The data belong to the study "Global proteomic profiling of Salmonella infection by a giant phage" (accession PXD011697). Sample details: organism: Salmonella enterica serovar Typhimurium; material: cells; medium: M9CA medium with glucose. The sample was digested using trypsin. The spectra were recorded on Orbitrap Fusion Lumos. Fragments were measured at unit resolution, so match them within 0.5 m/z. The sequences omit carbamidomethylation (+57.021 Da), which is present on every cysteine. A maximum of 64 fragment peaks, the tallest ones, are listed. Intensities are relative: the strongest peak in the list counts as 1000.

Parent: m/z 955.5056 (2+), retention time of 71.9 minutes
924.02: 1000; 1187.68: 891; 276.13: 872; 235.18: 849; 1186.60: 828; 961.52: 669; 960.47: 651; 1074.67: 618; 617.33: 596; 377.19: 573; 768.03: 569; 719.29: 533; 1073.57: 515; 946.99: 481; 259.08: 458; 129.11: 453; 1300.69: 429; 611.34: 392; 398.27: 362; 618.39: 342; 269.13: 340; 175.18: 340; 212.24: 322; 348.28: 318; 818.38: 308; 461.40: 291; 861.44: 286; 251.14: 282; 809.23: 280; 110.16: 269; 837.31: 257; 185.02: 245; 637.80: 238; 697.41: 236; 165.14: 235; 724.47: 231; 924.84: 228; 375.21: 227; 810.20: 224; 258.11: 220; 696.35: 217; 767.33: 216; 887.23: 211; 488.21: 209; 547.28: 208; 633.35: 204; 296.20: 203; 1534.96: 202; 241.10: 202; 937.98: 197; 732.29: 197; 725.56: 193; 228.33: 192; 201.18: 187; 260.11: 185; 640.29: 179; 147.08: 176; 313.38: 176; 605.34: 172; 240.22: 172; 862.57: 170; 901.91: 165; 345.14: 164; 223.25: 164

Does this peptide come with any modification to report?
Yes, record oxidation on M1.

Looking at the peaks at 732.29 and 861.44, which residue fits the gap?
A residue mass of 129.04, that of glutamate (E), matches the observed gap of 129.15.

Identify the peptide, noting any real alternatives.
M[Oxidation]QTPHILIVEDELVTR
Estimated confidence: confident

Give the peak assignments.
276.13 y2 or b2 | 1186.60 y10 | 960.47 y8 | 617.33 y5 | 377.19 b3 | 719.29 y12^2+ | 1073.57 y9 | 259.08 b2-NH3 or y2-NH3 | 611.34 b5 | 175.18 y1 | 818.38 y14^2+ or b14^2+ | 861.44 y7 | 110.16 imm. H | 837.31 b7 | 724.47 b6 | 375.21 y3 | 258.11 b2-H2O or y2-H2O | 696.35 a6 | 767.33 y13^2+ | 488.21 y4 | 732.29 y6 | 862.57 y7 M+1